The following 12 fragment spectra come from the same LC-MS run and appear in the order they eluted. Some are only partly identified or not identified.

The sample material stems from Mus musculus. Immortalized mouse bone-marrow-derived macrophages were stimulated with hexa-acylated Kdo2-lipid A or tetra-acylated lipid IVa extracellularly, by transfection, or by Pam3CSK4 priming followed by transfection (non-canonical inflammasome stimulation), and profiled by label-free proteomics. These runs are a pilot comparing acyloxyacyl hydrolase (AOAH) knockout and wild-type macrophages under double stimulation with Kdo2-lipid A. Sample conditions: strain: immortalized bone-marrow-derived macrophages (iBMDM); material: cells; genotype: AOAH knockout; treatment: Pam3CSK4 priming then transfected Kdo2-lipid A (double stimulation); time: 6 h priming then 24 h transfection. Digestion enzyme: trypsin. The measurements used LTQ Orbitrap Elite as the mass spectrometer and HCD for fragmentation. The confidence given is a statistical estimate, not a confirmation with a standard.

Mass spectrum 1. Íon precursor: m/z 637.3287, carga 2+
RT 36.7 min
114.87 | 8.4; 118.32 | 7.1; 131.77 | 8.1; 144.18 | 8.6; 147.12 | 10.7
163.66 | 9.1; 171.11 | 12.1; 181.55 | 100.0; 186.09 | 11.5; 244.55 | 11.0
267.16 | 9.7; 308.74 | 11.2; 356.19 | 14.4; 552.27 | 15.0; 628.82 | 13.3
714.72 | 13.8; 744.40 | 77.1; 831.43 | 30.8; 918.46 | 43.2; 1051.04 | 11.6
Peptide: VAGQSSPSGIQSR
How sure: 90%
Next best: nothing close
Molecular formula: C51H88N18O20
Error: +0.5 ppm
Share of listed intensity explained: 48%
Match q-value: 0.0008
Species: Mus musculus
Neutral mass: 1272.643 Da
Labelled peaks: 744.40 y7 | 831.43 y8 | 918.46 y9 | 552.27 y11 2+ | 171.11 b2 | 356.19 b4 | 186.09 internal GQ

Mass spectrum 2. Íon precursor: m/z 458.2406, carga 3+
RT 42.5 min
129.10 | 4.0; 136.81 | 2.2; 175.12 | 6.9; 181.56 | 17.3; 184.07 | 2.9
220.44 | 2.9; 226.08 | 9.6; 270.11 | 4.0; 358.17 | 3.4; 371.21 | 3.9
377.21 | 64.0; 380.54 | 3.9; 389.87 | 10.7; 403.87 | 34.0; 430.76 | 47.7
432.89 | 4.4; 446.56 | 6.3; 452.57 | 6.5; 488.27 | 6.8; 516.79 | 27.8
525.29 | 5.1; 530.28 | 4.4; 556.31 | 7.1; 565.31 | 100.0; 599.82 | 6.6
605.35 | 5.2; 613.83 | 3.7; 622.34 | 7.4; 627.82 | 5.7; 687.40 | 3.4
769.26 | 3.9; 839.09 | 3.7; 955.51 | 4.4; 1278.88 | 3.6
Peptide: [+42.0106]-SNPGDVRPVPHR
How sure: 99%
Next best: nothing close
Molecular formula: C58H93N21O18
Error: -0.6 ppm
Share of listed intensity explained: 68%
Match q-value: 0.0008
Species: Mus musculus
Neutral mass: 1371.700 Da
Labelled peaks: 175.12 y1 | 605.35 y5 | 430.76 y7 2+ | 488.27 y8 2+ | 516.79 y9 2+ | 565.31 y10 2+ | 377.21 y10 3+ | 622.34 y11 2+ | 556.31 y10-H2O 2+ | 613.83 y11-NH3 2+ | 226.08 b2-H2O | 452.57 precursor-NH3 3+ | 270.11 internal PGD

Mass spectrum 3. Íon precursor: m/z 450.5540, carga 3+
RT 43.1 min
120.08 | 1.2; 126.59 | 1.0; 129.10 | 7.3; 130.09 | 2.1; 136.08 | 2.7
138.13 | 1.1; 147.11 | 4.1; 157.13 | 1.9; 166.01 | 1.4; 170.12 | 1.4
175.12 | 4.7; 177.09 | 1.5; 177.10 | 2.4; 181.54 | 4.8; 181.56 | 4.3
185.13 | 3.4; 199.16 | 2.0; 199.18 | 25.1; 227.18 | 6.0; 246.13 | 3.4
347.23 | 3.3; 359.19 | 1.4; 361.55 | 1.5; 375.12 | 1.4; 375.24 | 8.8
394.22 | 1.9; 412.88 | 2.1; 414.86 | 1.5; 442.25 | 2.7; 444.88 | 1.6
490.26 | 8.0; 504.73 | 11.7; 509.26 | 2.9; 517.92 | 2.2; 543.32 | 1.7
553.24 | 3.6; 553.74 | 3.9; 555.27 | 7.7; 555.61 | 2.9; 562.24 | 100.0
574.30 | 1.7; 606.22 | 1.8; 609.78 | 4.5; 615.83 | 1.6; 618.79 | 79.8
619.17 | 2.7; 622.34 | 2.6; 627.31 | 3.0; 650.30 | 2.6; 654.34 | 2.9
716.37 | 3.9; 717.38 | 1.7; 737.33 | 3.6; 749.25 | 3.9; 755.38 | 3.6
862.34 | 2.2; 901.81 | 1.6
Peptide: LLDRDSC[+57.0215]DTVR
How sure: 99%
Next best: nothing close
Molecular formula: C53H92N18O21S
Error: -0.3 ppm
Share of listed intensity explained: 70%
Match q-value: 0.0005
Species: Mus musculus
Neutral mass: 1348.640 Da
Labelled peaks: 175.12 y1 | 375.24 y3 | 490.26 y4 | 650.30 y5 | 737.33 y6 | 504.73 y8 2+ | 562.24 y9 2+ | 618.79 y10 2+ | 227.18 b2 | 553.24 y9-H2O 2+ | 609.78 y10-H2O 2+ | 199.18 a2 | 444.88 precursor-NH3 3+ | 553.74 y9-H2O 2+ M+1

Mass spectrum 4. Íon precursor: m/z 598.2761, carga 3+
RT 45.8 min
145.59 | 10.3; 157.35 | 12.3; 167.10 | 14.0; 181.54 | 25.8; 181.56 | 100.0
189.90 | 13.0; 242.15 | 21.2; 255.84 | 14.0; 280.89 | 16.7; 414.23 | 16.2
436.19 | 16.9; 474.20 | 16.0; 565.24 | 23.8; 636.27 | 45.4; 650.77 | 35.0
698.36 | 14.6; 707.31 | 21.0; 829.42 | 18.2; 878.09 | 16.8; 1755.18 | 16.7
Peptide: AAVATTQGEQEAAETC[+57.0215]R
How sure: 90%
Next best: nothing close
Molecular formula: C70H117N23O30S
Error: +0.4 ppm
Share of listed intensity explained: 34%
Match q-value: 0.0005
Species: Mus musculus
Neutral mass: 1791.806 Da
Labelled peaks: 436.19 y3 | 565.24 y4 | 636.27 y5 | 707.31 y6 | 242.15 b3 | 414.23 b5 | 474.20 y8-NH3 2+

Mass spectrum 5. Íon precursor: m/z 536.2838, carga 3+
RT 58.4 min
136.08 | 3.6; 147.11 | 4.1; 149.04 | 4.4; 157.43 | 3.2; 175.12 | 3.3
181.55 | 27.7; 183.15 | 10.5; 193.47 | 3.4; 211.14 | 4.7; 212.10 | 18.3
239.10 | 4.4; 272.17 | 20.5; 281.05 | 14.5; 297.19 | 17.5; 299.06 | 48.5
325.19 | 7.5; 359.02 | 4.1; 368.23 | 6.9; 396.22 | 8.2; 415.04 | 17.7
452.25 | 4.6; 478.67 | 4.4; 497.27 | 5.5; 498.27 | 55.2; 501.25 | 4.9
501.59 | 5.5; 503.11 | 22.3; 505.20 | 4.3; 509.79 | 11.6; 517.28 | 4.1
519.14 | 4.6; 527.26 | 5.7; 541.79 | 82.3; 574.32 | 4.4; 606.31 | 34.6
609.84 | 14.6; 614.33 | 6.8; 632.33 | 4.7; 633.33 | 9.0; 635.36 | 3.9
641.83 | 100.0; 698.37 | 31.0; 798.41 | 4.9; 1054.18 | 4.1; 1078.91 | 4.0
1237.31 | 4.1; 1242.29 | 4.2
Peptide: GGPLAEPRPLM[+15.9949]AEPR
How sure: 90%
Next best: nothing close
Molecular formula: C69H115N21O21S
Error: -0.1 ppm
Share of listed intensity explained: 64%
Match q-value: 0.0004
Species: Mus musculus
Neutral mass: 1605.830 Da
Labelled peaks: 175.12 y1 | 272.17 y2 | 541.79 y9 2+ | 606.31 y10 2+ | 641.83 y11 2+ | 698.37 y12 2+ | 498.27 y13 3+ | 517.28 y14 3+ | 212.10 b3 | 325.19 b4 | 396.22 b5 | 509.79 y9-CH4SO 2+ | 574.32 y10-CH4SO 2+ | 609.84 y11-CH4SO 2+ | 297.19 a4 | 368.23 a5 | 183.15 internal PL-CO | 211.14 internal PL

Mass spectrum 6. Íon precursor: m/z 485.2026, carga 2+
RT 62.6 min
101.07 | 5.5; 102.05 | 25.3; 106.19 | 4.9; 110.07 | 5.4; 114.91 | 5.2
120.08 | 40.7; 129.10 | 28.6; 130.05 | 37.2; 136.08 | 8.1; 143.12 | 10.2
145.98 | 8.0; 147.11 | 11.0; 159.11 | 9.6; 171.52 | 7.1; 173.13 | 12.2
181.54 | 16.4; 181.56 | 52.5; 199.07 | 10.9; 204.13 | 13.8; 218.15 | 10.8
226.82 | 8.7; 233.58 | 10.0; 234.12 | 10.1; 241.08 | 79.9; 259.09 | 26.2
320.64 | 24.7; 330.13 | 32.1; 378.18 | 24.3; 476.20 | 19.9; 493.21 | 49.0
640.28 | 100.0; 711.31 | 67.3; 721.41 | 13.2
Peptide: [+42.0106]-SEAFDC[+57.0215]AK
How sure: 99%
Next best: nothing close
Molecular formula: C40H60N10O16S
Error: -0.3 ppm
Share of listed intensity explained: 73%
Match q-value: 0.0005
Species: Mus musculus
Neutral mass: 968.391 Da
Labelled peaks: 147.11 y1 | 218.15 y2 | 378.18 y3 | 493.21 y4 | 640.28 y5 | 320.64 y5 2+ | 711.31 y6 | 130.05 b1 | 259.09 b2 | 330.13 b3 | 129.10 y1-H2O | 241.08 b2-H2O | 102.05 a1 | 476.20 precursor-H2O 2+ | 120.08 imm(F)

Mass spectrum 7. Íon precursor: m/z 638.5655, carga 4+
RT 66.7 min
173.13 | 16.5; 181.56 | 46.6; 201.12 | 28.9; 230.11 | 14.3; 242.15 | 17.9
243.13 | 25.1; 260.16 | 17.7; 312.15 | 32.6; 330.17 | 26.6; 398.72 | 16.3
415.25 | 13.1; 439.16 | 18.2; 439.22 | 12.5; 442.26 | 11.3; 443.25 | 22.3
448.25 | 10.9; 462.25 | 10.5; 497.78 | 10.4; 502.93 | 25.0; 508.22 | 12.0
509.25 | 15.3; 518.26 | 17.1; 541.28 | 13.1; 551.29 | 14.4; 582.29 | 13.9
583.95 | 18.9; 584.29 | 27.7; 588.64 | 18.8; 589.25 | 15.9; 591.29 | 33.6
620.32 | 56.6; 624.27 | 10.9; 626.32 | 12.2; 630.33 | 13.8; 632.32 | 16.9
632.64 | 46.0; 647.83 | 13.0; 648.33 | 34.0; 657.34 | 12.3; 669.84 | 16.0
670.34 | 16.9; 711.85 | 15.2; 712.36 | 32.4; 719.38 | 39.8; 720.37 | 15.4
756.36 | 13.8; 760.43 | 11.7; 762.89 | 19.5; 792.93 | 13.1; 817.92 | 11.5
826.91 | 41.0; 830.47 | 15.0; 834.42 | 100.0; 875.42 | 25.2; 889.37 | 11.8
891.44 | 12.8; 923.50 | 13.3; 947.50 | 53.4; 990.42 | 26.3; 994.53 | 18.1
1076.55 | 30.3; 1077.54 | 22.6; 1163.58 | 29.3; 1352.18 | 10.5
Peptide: M[+15.9949]KPPAAC[+57.0215]AGDVVDAASPASTVNHLR
How sure: 90%
Next best: nothing close
Molecular formula: C106H175N33O36S2
Error: +0.4 ppm
Share of listed intensity explained: 10%
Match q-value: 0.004
Species: Mus musculus
Neutral mass: 2550.233 Da
Labelled peaks: 994.53 y9 | 497.78 y9 2+ | 669.84 y13 2+ | 719.38 y14 2+ | 551.29 y16 3+ | 541.28 b5 | 508.22 b10 2+ | 817.92 y16-NH3 2+
Probably mixed in: LSEIDVSTEGVK [z=2] - 201.12 b2 | 330.17 b3 | 443.25 b4 | 834.42 y8 | 947.50 y9 | 1076.55 y10 | 1163.58 y11

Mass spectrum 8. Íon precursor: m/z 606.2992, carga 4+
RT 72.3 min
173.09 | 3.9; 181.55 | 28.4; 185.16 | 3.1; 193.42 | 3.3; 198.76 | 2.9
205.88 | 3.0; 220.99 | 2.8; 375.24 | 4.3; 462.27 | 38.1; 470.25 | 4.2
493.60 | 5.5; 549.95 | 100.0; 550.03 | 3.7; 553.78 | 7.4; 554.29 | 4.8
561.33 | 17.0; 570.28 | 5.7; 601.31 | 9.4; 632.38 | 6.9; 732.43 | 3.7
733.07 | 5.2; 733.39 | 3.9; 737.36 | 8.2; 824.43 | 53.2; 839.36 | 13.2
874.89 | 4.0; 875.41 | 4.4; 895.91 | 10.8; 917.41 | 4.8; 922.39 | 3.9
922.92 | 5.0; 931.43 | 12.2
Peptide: VIDRFDEGEEEKDDLAVSSIR
How sure: 90%
Next best: nothing close
Molecular formula: C102H164N28O40
Error: +0.7 ppm
Share of listed intensity explained: 27%
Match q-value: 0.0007
Species: Mus musculus
Neutral mass: 2421.168 Da
Labelled peaks: 375.24 y3 | 462.27 y4 | 561.33 y5 | 632.38 y6 | 839.36 b14 2+ | 895.91 b15 2+ | 931.43 b16 2+ | 185.16 a2

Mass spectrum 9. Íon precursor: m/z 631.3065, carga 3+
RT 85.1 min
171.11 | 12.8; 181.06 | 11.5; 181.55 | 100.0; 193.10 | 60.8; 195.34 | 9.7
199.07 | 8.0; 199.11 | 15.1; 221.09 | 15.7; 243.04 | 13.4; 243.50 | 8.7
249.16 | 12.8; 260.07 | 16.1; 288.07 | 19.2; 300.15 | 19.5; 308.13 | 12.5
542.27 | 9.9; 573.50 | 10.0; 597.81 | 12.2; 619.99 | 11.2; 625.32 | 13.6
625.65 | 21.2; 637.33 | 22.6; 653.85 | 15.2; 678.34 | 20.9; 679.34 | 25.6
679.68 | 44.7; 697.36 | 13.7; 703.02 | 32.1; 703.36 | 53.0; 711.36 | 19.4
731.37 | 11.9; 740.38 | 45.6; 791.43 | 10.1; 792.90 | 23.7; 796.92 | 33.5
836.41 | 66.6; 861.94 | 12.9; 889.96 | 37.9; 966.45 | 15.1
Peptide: GYSYDLKVEEAYDLAR
How sure: 90%
Next best: nothing close
Molecular formula: C85H126N20O29
Error: -1.2 ppm
Share of listed intensity explained: 33%
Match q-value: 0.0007
Species: Mus musculus
Neutral mass: 1890.898 Da
Labelled peaks: 637.33 y5 | 966.45 y8 | 653.85 y11 2+ | 711.36 y12 2+ | 792.90 y13 2+ | 836.41 y14 2+ | 221.09 b2 | 308.13 b3 | 193.10 a2 | 625.32 precursor-H2O 3+ | 300.15 internal DLA | 625.65 precursor-H2O 3+ M+1

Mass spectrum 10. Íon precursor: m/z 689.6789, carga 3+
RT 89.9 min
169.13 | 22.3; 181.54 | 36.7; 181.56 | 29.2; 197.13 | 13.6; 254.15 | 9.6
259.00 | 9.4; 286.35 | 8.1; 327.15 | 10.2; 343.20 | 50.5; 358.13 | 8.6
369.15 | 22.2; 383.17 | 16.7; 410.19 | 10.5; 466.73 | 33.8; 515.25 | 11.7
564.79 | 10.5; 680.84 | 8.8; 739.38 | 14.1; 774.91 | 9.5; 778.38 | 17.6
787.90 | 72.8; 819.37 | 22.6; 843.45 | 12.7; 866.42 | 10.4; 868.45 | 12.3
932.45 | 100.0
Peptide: TAYTPVLNQFPQELNM[+15.9949]GK
How sure: 60%
Next best: nothing close
Neutral mass: 2066.015 Da
Labelled peaks: 932.45 y8 | 466.73 y8 2+ | 866.42 y15 2+ | 868.45 y8-CH4SO

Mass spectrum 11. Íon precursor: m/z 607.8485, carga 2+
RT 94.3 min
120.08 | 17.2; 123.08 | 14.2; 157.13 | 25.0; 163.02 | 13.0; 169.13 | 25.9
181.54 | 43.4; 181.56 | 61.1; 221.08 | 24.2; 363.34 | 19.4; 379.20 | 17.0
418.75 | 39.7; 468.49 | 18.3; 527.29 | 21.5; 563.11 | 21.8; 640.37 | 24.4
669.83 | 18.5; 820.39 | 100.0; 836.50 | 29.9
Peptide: [-17.0265]-QAPVPVLGPTPR
How sure: 90%
Next best: nothing close
Molecular formula: C56H91N15O15
Error: +0.4 ppm
Share of listed intensity explained: 25%
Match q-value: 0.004
Species: Mus musculus
Neutral mass: 1213.682 Da
Labelled peaks: 527.29 y5 | 640.37 y6 | 836.50 y8 | 418.75 y8 2+ | 379.20 b4

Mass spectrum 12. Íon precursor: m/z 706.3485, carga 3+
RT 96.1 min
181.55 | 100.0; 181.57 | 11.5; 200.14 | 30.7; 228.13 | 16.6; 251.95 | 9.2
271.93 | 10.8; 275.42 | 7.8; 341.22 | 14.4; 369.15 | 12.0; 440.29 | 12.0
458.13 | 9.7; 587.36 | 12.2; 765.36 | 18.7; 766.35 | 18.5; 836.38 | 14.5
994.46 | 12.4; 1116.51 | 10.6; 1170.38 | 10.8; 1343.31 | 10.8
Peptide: NIIVFYGSQTGTAEEFANR
How sure: 90%
Next best: nothing close
Molecular formula: C94H141N25O31
Error: +0.5 ppm
Share of listed intensity explained: 38%
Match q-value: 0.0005
Species: Mus musculus
Neutral mass: 2116.024 Da
Labelled peaks: 765.36 y6 | 836.38 y7 | 994.46 y9 | 228.13 b2 | 341.22 b3 | 440.29 b4 | 587.36 b5 | 200.14 a2